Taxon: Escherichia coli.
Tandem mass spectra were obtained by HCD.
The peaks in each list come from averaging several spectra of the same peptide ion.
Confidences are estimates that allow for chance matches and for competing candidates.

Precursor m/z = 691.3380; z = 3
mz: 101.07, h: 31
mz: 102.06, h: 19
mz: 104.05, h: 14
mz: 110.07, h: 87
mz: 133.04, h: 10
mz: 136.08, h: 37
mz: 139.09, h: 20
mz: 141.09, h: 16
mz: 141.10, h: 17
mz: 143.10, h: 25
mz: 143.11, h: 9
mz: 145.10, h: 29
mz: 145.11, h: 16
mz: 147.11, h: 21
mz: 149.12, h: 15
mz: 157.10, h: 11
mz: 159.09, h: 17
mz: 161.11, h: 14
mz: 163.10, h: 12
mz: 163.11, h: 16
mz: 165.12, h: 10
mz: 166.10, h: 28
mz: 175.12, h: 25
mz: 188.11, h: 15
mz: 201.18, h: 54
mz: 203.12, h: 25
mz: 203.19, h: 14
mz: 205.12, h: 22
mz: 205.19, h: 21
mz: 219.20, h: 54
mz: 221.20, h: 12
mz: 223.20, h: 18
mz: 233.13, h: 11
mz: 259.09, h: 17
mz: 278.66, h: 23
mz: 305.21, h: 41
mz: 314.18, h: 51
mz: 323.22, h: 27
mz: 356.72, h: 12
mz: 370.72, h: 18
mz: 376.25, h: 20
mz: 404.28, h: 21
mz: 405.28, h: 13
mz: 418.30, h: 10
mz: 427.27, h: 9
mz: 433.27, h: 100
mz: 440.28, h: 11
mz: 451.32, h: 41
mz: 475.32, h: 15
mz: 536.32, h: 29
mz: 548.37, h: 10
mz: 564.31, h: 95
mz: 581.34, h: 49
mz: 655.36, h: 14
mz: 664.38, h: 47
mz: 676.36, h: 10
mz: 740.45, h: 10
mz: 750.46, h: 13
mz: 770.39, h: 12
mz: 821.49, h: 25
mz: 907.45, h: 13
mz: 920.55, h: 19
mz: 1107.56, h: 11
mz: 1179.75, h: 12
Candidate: [+304.2054]-ALQEC[+57.0215]MQHN[+0.9840]FSVFR
Confidence: probable, 90%
Other possibilities: nothing close
Mods: an iTRAQ 8-plex tag on the N-terminus, carbamidomethylation on C5 and deamidation on N9
Share of listed intensity explained: 19%
Backbone bonds with an ion: 5 of 13
Source protein: Succinate dehydrogenase flavoprotein subunit (sdhA, P0AC41)
Location: 462-475
Stretches of unproven order: L2-Q7, F10-F13
Labelled peaks:
mz: 101.07, h: 31, id: imm(Q)
mz: 102.06, h: 19, id: imm(E)
mz: 104.05, h: 14, id: imm(M)
mz: 110.07, h: 87, id: imm(H)
mz: 133.04, h: 10, id: imm(C(cam))
mz: 136.08, h: 37, id: ?
mz: 139.09, h: 20, id: ?
mz: 141.09, h: 16, id: ?
mz: 141.10, h: 17, id: ?
mz: 143.10, h: 25, id: ?
mz: 143.11, h: 9, id: ?
mz: 145.10, h: 29, id: ?
mz: 145.11, h: 16, id: ?
mz: 147.11, h: 21, id: ?
mz: 149.12, h: 15, id: ?
mz: 157.10, h: 11, id: ?
mz: 159.09, h: 17, id: ?
mz: 161.11, h: 14, id: ?
mz: 163.10, h: 12, id: ?
mz: 163.11, h: 16, id: ?
mz: 165.12, h: 10, id: ?
mz: 166.10, h: 28, id: ?
mz: 175.12, h: 25, id: y1
mz: 188.11, h: 15, id: ?
mz: 201.18, h: 54, id: ?
mz: 203.12, h: 25, id: ?
mz: 203.19, h: 14, id: ?
mz: 205.12, h: 22, id: ?
mz: 205.19, h: 21, id: ?
mz: 219.20, h: 54, id: ?
mz: 221.20, h: 12, id: ?
mz: 223.20, h: 18, id: ?
mz: 233.13, h: 11, id: ?
mz: 259.09, h: 17, id: ?
mz: 278.66, h: 23, id: ?
mz: 305.21, h: 41, id: tag ion
mz: 314.18, h: 51, id: ?
mz: 323.22, h: 27, id: ?
mz: 356.72, h: 12, id: ?
mz: 370.72, h: 18, id: ?
mz: 376.25, h: 20, id: b1
mz: 404.28, h: 21, id: ?
mz: 405.28, h: 13, id: ?
mz: 418.30, h: 10, id: ?
mz: 427.27, h: 9, id: ?
mz: 433.27, h: 100, id: ?
mz: 440.28, h: 11, id: ?
mz: 451.32, h: 41, id: ?
mz: 475.32, h: 15, id: ?
mz: 536.32, h: 29, id: ?
mz: 548.37, h: 10, id: ?
mz: 564.31, h: 95, id: ?
mz: 581.34, h: 49, id: ?
mz: 655.36, h: 14, id: y5
mz: 664.38, h: 47, id: ?
mz: 676.36, h: 10, id: ?
mz: 740.45, h: 10, id: ?
mz: 750.46, h: 13, id: ?
mz: 770.39, h: 12, id: y6
mz: 821.49, h: 25, id: ?
mz: 907.45, h: 13, id: y7
mz: 920.55, h: 19, id: ?
mz: 1107.56, h: 11, id: ?
mz: 1179.75, h: 12, id: ?